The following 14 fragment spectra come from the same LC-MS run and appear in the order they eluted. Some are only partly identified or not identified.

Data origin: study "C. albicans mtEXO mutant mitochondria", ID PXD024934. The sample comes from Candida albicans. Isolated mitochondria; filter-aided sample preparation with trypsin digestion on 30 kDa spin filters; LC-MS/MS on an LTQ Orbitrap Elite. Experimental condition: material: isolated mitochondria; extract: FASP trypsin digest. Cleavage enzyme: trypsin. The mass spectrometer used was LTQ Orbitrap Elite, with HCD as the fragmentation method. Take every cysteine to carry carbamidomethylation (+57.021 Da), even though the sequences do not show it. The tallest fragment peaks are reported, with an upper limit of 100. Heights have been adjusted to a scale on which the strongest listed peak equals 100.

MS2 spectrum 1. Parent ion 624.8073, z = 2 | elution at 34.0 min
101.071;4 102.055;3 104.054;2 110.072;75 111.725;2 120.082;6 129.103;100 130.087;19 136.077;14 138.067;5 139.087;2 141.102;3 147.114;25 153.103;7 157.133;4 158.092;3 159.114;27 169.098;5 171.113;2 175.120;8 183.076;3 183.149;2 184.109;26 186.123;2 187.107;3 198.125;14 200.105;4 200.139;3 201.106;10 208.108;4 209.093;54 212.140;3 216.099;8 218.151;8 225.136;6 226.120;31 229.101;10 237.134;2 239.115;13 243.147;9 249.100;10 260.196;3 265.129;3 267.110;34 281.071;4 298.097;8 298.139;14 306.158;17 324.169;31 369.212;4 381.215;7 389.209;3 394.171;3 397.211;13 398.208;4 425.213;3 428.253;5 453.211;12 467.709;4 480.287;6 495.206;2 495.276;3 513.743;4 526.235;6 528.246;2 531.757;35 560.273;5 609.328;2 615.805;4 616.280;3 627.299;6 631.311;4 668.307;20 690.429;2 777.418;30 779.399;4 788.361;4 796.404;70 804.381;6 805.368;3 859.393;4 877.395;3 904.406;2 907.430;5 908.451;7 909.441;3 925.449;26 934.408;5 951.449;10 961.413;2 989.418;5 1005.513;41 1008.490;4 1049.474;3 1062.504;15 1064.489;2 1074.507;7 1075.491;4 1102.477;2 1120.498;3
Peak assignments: nothing assigned
Assignment: unknown

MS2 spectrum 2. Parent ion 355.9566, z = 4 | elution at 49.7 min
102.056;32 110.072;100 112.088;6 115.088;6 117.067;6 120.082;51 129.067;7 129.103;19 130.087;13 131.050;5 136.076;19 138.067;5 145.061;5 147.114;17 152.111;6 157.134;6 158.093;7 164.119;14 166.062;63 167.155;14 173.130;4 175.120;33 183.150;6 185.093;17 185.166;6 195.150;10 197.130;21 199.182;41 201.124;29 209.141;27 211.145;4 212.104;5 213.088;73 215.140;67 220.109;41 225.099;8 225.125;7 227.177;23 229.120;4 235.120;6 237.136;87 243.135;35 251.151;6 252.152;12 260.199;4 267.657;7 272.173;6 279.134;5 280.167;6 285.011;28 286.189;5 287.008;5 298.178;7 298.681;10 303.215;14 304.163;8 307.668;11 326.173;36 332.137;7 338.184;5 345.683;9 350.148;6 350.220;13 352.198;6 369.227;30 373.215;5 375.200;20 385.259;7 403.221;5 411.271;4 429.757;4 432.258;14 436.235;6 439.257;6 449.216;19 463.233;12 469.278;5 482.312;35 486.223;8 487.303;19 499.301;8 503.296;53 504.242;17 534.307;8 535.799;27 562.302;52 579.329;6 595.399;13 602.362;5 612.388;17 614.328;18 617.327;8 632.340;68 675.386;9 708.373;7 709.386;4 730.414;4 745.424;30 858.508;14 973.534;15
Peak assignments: y1 at 147.114; y2 at 303.215; y2^2+ at 152.111; y3 at 432.258; y4 at 503.296; y4^2+ at 252.152; y5 at 632.340; y6 at 745.424; y6^2+ at 373.215; y7 at 858.508; y7^2+ at 429.757; y8 at 973.534; y9^2+ at 535.799; y10^3+ at 403.221; b3 at 350.220; b5 at 562.302; b6 at 675.386; y1-H2O at 129.103; y1-NH3 at 130.087; y2-NH3 at 286.189; y5-H2O at 614.328; y5-H2O^2+ at 307.668; b2-H2O at 195.150; a2 at 185.166; a5 at 534.307; int(PDI) at 326.173; int(HPD) at 350.148; int(PDIL) at 439.257; int(VHPD) at 449.216; int(HPDI) at 463.233; Imm-E at 102.056; Imm-H at 110.072; Imm-R-NH3 at 112.088
Assignment: IVHPDILEAERK at M+1 (0.99)
Intensity explained: 38%
Backbone bonds with an ion: 10 of 11
Species: Candida albicans
Residues the ladder does not order: I1-V2

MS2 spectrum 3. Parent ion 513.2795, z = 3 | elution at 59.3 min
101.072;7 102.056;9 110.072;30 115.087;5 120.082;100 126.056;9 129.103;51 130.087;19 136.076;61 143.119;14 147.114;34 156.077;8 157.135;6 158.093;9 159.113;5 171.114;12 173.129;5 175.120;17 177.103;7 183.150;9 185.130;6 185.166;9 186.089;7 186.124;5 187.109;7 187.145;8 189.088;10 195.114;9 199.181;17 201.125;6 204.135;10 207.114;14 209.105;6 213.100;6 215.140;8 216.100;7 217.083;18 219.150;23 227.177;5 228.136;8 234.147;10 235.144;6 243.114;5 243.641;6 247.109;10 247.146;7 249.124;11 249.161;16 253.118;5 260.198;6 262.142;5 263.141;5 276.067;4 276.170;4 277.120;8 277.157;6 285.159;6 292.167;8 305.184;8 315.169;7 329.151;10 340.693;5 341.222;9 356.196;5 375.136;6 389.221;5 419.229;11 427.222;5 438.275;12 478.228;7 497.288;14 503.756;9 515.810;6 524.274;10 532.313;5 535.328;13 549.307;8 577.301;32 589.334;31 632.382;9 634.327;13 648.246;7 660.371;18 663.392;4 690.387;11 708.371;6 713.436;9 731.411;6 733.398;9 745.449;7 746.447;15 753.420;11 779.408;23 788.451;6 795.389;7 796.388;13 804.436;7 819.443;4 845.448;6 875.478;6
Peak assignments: y1 at 147.114; y2 at 234.147; y3 at 305.184; y4 at 419.229; y5 at 532.313; y6 at 589.334; y7 at 660.371; y8 at 731.411; y9 at 845.448; b3 at 315.169; b4 at 478.228; b5 at 577.301; b6 at 690.387; b7 at 804.436; b8 at 875.478; y1-H2O at 129.103; y1-NH3 at 130.087; a5 at 549.307; int(GLN) at 285.159; int(AGLN) at 356.196; Imm-Y at 136.076
Assignment: KADYVINAAGLNASK at M+3 (0.60); KADYVIN(deam)AAGLNASK at M+2 (0.30)
Species: Candida albicans

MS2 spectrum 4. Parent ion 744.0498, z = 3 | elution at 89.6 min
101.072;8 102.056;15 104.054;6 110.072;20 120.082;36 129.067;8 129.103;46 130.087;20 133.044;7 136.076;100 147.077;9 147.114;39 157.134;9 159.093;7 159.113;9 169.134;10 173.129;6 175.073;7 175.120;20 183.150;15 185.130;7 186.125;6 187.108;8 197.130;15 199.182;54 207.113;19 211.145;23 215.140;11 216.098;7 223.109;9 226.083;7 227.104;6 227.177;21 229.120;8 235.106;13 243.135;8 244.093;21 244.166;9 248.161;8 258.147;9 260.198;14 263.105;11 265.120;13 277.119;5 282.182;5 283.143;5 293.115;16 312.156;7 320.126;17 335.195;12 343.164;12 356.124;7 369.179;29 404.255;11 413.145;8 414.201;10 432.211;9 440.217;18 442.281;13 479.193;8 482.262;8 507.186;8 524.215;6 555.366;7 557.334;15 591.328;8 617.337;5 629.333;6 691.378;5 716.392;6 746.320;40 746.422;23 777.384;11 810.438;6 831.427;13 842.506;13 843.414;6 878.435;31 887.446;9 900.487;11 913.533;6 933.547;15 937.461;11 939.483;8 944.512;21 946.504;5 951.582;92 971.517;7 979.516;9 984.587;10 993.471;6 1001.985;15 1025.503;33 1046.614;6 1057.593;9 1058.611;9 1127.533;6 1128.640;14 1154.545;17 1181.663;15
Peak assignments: y1 at 147.114; y2 at 260.198; y3^2+ at 159.113; y4 at 404.255; y8 at 842.506; y9 at 913.533; y10 at 984.587; y13^2+ at 691.378; y16^2+ at 843.414; y18^2+ at 937.461; y19^2+ at 1001.985; b2 at 227.177; y1-H2O at 129.103; y1-NH3 at 130.087; y17-NH3^2+ at 878.435; y19-NH3^2+ at 993.471; a2 at 199.182; int(SGL) at 258.147; int(AAPE) at 369.179; Imm-E at 102.056; Imm-H at 110.072; Imm-C(cam) at 133.044; Imm-Y at 136.076
Assignment: LLETSCGSPHYAAPEIVSGLK at M+1 (0.99)
Intensity explained: 34%
Backbone bonds with an ion: 11 of 20
Species: Candida albicans
Residues the ladder does not order: T4-S5, C6-S8, P9-Y11, P14-V17

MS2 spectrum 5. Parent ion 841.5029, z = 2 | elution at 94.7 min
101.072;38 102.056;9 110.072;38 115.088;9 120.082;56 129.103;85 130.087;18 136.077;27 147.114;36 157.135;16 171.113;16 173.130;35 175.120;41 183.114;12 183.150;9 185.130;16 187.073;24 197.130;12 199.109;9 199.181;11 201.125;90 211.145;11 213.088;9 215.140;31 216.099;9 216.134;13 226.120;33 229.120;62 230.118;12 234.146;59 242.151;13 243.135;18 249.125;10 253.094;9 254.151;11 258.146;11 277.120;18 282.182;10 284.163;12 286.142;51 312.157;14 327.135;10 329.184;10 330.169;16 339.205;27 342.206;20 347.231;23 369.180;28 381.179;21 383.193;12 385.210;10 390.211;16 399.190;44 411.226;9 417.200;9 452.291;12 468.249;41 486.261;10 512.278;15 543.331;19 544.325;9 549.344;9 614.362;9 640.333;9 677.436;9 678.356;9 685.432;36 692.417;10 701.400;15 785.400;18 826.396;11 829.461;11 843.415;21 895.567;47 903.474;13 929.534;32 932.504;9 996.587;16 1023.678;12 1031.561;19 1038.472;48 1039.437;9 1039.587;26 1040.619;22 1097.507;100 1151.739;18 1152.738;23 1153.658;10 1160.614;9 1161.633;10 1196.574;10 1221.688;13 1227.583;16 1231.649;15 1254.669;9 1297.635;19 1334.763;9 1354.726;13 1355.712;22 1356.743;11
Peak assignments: y1 at 147.114; y2 at 234.146; y3 at 347.231; y6 at 685.432; y8 at 895.567; b2 at 229.120; b3 at 330.169; b4 at 417.200; b10 at 996.587; b12 at 1221.688; b13 at 1334.763; y1-H2O at 129.103; y1-NH3 at 130.087; y2-H2O at 216.134; b3-H2O at 312.157; b4-H2O at 399.190; b5-H2O at 512.278; b7-H2O at 640.333; b8-NH3^2+ at 385.210; a2 at 201.125; int(LGA) at 242.151; int(SLG) at 258.146; int(SLGA) at 329.184; int(LPQ) at 339.205; int(LPQI) at 452.291; int(PLPQI) at 549.344; Imm-Q at 101.072
Assignment: DITSLGAKPLPQIISK at M+1 (0.99)
Intensity explained: 35%
Backbone bonds with an ion: 9 of 15
Species: Candida albicans
Residues the ladder does not order: D1-I2, L5-K8, P9-L10, P11-Q12

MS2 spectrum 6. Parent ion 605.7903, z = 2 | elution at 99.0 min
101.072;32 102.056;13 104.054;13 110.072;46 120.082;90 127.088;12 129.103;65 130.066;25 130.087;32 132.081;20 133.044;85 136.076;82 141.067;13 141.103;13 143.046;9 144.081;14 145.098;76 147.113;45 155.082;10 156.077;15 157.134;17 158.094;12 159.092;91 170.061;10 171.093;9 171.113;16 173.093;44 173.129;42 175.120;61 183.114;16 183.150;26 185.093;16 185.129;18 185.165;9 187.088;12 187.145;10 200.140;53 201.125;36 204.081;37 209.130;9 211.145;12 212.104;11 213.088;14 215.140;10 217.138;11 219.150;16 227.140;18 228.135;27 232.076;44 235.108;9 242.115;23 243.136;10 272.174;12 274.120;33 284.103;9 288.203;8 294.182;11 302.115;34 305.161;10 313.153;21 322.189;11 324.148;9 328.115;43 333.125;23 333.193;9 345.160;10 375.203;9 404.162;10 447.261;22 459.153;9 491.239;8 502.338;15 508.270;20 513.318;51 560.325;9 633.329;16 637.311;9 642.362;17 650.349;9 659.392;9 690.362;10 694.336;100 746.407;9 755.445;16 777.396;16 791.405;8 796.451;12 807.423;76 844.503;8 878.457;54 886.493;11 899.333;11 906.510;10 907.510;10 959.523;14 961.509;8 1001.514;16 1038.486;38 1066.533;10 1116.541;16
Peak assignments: y1 at 175.120; y2 at 322.189; y3 at 508.270; y4 at 637.311; y5 at 694.336; y6 at 807.423; y7 at 878.457; y8 at 1038.486; b2 at 173.093; b3 at 333.125; b4 at 404.162; y1-NH3 at 158.094; y2-NH3 at 305.161; y3-NH3 at 491.239; b2-H2O at 155.082; a2 at 145.098; int(CAI) at 345.160; Imm-E at 102.056; Imm-F at 120.082; Imm-C(cam) at 133.044; Imm-W at 159.092
Assignment: TACAIGEWFR (0.99)
Precursor mass error: +4.9 ppm
Intensity explained: 36%
Backbone bonds with an ion: 8 of 9
Species: Candida albicans
Residues the ladder does not order: T1-A2

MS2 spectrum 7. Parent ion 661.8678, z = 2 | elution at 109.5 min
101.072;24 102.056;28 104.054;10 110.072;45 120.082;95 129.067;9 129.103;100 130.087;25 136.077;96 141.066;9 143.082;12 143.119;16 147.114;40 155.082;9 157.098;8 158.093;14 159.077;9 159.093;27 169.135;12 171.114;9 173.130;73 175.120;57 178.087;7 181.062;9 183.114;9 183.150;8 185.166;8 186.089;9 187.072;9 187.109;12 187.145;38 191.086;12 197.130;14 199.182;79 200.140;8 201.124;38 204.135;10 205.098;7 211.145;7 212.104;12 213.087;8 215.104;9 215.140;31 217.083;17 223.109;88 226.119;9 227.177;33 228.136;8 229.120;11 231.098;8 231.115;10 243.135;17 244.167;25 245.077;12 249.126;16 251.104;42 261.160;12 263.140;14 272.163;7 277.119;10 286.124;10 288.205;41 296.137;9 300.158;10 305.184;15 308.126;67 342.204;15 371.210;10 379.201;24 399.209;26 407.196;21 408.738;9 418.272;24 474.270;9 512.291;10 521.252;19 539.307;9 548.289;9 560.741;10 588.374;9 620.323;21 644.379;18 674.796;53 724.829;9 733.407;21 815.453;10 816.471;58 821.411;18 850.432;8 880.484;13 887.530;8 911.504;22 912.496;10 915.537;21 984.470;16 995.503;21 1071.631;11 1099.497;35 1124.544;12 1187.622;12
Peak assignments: y1 at 147.114; y2 at 204.135; y3 at 305.184; y4 at 418.272; y6 at 588.374; y8 at 816.471; y8^2+ at 408.738; y9 at 915.537; y11 at 1071.631; b2 at 251.104; b3 at 308.126; b4 at 407.196; y1-H2O at 129.103; y1-NH3 at 130.087; y2-NH3 at 187.109; a2 at 223.109; a4 at 379.201; int(ITG) at 272.163; int(PMG) at 286.124; int(PMGL) at 399.209; int(PMGLI) at 512.291; Imm-M at 104.054; Imm-Y at 136.077
Assignment: SYGVVPMGLITGK at M+1 (0.99)
Intensity explained: 34%
Backbone bonds with an ion: 9 of 12
Species: Candida albicans
Residues the ladder does not order: S1-Y2, P6-M7, G8-L9

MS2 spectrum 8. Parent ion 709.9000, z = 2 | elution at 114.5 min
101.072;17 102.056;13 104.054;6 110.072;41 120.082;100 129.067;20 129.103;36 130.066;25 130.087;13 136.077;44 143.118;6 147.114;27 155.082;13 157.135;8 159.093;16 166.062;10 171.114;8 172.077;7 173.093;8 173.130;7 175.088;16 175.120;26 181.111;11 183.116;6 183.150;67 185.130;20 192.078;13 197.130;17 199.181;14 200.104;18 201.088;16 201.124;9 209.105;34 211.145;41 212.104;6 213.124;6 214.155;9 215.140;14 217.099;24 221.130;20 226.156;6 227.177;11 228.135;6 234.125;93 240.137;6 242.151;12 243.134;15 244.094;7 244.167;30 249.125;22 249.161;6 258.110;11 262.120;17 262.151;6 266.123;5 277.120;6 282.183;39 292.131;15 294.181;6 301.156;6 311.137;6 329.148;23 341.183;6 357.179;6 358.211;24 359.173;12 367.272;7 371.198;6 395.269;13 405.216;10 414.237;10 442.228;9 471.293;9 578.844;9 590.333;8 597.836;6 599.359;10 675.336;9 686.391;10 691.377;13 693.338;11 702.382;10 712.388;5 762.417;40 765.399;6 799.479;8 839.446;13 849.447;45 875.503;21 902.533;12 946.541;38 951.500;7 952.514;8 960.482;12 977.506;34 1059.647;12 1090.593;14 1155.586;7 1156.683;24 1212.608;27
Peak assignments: y1 at 147.114; y2 at 244.167; y3 at 358.211; y4 at 471.293; y5 at 599.359; y6 at 762.417; y7 at 875.503; y8 at 946.541; y10 at 1156.683; y10^2+ at 578.844; b2 at 262.120; b3 at 359.173; y1-H2O at 129.103; y1-NH3 at 130.087; y2-H2O at 226.156; y3-NH3 at 341.183; a2 at 234.125; int(PLA) at 282.183; int(PLAL) at 395.269; int(LYQ) at 405.216; int(PLALYQ) at 686.391; Imm-Q at 101.072; Imm-F at 120.082; Imm-Y at 136.077
Assignment: NFPLALYQINPK at M+1 (0.99)
Intensity explained: 38%
Backbone bonds with an ion: 10 of 11
Residues the ladder does not order: N1-F2

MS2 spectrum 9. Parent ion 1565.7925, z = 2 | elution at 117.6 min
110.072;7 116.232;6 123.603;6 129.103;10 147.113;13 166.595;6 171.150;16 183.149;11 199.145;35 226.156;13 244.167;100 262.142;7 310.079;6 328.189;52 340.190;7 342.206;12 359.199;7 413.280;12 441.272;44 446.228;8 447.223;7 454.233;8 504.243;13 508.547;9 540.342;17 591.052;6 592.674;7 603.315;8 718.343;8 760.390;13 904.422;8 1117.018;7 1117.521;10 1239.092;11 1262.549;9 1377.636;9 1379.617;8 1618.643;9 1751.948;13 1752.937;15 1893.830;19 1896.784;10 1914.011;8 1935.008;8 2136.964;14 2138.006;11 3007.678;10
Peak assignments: y1 at 147.113; y2 at 244.167; y3 at 359.199; y4 at 446.228; y7 at 760.390; y19 at 2138.006; y22^2+ at 1239.092; b2 at 199.145; b3 at 328.189; b4 at 441.272; b5 at 540.342; y1-H2O at 129.103; y2-H2O at 226.156; a2 at 171.150; a4 at 413.280; int(PIE) at 340.190; int(VEI) at 342.206; int(NPIE) at 454.233; Imm-H at 110.072
Assignment: VVEIVNPIEPDLDN(deam)HNLTEIDTNVSDPK (0.40); VVEIVNPIEPDLDNHN(deam)LTEIDTNVSDPK (0.35); VVEIVNPIEPDLDNHNLTEIDTNVSDPK at M+1 (0.15)
Species: Candida albicans

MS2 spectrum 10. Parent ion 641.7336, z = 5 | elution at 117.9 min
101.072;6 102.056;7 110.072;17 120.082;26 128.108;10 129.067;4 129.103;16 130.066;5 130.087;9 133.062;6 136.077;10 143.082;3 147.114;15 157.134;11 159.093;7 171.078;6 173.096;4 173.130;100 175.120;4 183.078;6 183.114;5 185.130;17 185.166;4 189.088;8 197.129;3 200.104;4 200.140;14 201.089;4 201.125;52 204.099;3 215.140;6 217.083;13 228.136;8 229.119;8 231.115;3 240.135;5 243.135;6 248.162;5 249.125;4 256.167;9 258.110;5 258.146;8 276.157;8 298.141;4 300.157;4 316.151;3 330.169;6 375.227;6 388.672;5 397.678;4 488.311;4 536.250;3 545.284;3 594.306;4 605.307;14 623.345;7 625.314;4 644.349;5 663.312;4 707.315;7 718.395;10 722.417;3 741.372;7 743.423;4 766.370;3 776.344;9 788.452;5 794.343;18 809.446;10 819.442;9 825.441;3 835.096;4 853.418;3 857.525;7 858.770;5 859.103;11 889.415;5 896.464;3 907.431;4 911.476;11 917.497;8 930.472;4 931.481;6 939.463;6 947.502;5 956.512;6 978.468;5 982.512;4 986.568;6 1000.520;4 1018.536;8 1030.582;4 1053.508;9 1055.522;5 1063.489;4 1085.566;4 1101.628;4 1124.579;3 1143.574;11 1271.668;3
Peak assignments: y1 at 147.114; y2 at 276.157; y3 at 375.227; y4 at 488.311; y9 at 1143.574; y10 at 1271.668; y13^2+ at 825.441; y15^2+ at 931.481; y21^3+ at 835.096; y22^3+ at 858.770; y23^3+ at 896.464; b2 at 201.125; b10 at 956.512; y1-H2O at 129.103; y1-NH3 at 130.087; y2-H2O at 258.146; b2-H2O at 183.114; a2 at 173.130; int(LAA) at 256.167; int(VTD-H2O) at 298.141; int(DLA) at 300.157; int(VTD) at 316.151; int(TDL) at 330.169; Imm-Q at 101.072; Imm-E at 102.056; Imm-H at 110.072; Imm-F at 120.082; Imm-W at 159.093; y22^3+ isotope at 859.103
Assignment: SLVTDLAAANHFTPDHLQKPENWEIVEK at M+2 (0.98)
Intensity explained: 45%
Backbone bonds with an ion: 13 of 27
Species: Candida albicans
Residues the ladder does not order: S1-L2, V3-D5, A8-N10, H11-T13, P14-D15, H16-Q18, P20-E24

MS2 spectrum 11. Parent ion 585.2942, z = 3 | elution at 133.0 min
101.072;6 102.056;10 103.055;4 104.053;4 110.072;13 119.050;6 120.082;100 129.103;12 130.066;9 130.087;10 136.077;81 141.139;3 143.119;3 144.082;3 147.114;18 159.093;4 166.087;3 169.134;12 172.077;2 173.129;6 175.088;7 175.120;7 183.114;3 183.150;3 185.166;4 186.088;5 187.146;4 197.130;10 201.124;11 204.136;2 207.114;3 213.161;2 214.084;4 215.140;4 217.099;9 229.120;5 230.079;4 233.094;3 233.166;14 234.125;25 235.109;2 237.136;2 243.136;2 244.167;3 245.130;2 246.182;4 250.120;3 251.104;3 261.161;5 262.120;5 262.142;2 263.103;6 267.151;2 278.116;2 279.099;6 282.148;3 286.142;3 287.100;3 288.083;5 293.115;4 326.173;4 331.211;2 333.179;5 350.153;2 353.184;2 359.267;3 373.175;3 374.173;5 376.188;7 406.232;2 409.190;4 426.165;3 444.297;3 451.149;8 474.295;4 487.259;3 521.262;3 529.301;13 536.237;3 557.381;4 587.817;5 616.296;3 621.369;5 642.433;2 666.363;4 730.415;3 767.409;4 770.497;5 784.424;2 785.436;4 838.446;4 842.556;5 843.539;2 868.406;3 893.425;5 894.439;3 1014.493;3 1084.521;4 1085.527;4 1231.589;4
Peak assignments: y1 at 147.114; y2 at 262.142; y3 at 333.179; y5 at 529.301; y6 at 666.363; y7 at 767.409; y8 at 838.446; y10 at 1084.521; y11 at 1231.589; y11^2+ at 616.296; b2 at 262.120; b3 at 409.190; y1-H2O at 129.103; y1-NH3 at 130.087; a2 at 234.125; int(VAD) at 286.142; int(LFD) at 376.188; Imm-M at 104.053; Imm-H at 110.072; Imm-F at 120.082; y10 isotope at 1085.527
Assignment: NFFLFDMATHPVADK at M+1 (0.90)
Intensity explained: 38%
Backbone bonds with an ion: 11 of 14
Species: Candida albicans
Residues the ladder does not order: N1-F2, D6-M7, P11-V12

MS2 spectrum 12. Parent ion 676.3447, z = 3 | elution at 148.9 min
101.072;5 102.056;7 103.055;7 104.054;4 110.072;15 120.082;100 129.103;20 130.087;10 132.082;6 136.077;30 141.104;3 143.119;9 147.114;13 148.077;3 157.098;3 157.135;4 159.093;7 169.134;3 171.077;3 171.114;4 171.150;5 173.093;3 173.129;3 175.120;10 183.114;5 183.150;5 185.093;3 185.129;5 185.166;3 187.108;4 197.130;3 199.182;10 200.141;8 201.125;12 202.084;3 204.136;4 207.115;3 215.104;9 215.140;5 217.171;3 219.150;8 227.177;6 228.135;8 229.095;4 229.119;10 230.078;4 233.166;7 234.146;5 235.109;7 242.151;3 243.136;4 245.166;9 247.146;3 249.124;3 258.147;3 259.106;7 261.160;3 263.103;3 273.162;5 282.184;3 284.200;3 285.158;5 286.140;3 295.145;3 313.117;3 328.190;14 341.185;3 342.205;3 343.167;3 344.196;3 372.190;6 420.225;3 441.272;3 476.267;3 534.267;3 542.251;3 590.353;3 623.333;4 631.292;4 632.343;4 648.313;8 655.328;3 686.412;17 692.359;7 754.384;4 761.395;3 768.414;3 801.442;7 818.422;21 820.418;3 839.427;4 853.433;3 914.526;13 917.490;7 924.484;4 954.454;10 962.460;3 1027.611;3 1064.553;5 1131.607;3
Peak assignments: y1 at 147.114; y2 at 234.146; y3 at 420.225; y4 at 534.267; y5 at 648.313; y6 at 761.395; y7 at 818.422; y8 at 917.490; y9 at 1064.553; b3 at 259.106; b4 at 372.190; b9 at 962.460; y1-H2O at 129.103; y1-NH3 at 130.087; y5-NH3 at 631.292; a4 at 344.196; int(GIN) at 285.158; Imm-F at 120.082; Imm-W at 159.093
Assignment: GSNLINDTFFVGINNWSK at M+1 (0.99)
Intensity explained: 34%
Backbone bonds with an ion: 11 of 17
Species: Candida albicans
Residues the ladder does not order: G1-N3, I5-F9

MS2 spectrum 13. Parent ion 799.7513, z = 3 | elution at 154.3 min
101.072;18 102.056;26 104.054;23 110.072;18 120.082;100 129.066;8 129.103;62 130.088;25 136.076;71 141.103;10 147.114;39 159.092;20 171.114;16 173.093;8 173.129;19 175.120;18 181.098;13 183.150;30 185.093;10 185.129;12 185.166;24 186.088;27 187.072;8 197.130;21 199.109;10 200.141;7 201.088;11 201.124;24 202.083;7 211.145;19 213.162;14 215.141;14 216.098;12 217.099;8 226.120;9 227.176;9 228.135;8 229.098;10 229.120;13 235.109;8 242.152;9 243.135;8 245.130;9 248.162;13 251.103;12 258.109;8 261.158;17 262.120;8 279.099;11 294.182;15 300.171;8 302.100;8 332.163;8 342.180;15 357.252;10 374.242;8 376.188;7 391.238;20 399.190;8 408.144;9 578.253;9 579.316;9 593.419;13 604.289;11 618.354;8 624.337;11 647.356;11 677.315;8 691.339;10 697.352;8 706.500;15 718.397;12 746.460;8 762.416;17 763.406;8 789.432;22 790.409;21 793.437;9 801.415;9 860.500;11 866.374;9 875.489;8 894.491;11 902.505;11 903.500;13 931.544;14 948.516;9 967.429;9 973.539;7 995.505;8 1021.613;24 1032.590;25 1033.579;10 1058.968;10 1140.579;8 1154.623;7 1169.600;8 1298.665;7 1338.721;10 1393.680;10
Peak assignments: y1 at 147.114; y2 at 294.182; y3 at 391.238; y7 at 746.460; y8 at 860.500; y9 at 931.544; y10 at 1032.590; b2 at 229.098; b3 at 342.180; b5 at 604.289; b7 at 866.374; y1-H2O at 129.103; y1-NH3 at 130.088; int(GGI) at 228.135; int(IFD) at 376.188; Imm-M at 104.054; Imm-F at 120.082
Assignment: MPIFDFDLANSLTANGGIKPFK at M+1 (0.80); MPIFDFDLAN(deam)SLTANGGIKPFK (0.15)
Species: Candida albicans

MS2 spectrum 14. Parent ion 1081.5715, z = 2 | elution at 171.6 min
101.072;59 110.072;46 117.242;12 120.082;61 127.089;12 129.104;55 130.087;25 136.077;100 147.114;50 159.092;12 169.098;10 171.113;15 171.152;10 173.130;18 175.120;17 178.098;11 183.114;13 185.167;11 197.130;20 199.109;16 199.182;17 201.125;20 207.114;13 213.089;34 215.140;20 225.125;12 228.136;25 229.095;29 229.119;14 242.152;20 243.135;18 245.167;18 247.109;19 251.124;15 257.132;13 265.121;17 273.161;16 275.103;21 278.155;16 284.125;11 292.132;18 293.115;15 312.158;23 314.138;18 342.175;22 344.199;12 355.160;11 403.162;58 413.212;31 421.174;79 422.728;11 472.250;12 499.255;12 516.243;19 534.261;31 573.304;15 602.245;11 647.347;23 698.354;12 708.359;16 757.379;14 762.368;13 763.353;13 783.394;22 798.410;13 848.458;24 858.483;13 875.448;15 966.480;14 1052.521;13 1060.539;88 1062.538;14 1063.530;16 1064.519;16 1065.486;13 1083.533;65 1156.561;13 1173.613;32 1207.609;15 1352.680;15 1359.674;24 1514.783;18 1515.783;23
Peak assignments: y1 at 147.114; y2 at 278.155; y7 at 848.458; y9 at 1060.539; y10 at 1173.613; y13 at 1514.783; b2 at 293.115; b3 at 421.174; b4 at 534.261; b5 at 647.347; b6 at 762.368; b7 at 875.448; y1-H2O at 129.104; y1-NH3 at 130.087; b2-H2O at 275.103; b3-H2O at 403.162; b4-H2O at 516.243; a2 at 265.121; Imm-Q at 101.072; Imm-Y at 136.077; y13 isotope at 1515.783
Assignment: EYQIIDLLLPDLKDDVMK at M+1 (0.90)
Intensity explained: 41%
Backbone bonds with an ion: 11 of 17
Species: Candida albicans
Residues the ladder does not order: E1-Y2, P10-D11, L12-V16